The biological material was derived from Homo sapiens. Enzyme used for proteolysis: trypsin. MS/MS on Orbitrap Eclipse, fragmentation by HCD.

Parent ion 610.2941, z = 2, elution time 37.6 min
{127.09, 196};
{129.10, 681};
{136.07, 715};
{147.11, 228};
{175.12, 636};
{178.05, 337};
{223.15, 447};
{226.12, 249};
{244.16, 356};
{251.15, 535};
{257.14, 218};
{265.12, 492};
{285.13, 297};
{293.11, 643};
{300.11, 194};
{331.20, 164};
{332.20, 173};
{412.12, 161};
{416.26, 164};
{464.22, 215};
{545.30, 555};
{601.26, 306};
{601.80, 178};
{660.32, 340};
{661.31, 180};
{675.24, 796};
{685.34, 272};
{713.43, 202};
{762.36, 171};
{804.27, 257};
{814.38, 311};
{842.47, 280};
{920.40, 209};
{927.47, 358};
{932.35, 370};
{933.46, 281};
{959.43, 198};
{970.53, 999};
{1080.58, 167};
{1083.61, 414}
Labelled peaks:
y1-18 129.10
imm Y 136.07
y1 147.11
a2 265.12
b2 293.11
y3 332.20
y6 685.34
y7 814.38
y8 927.47
b8 959.43
Suggested sequence: YEIEHCLANK - 0.99
Modified residues: none; Monoisotopic mass: 1218.5703 Da; Share of listed intensity explained: 29%; Bonds covered: 6 of 9; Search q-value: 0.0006; Source protein: Alpha-2-macroglobulin (A2M, Q7SIH1); Protein positions: 558-567; Neutral mass: 1218.574 Da; Order not fixed by the main ion series: Y1-E2, H5-L7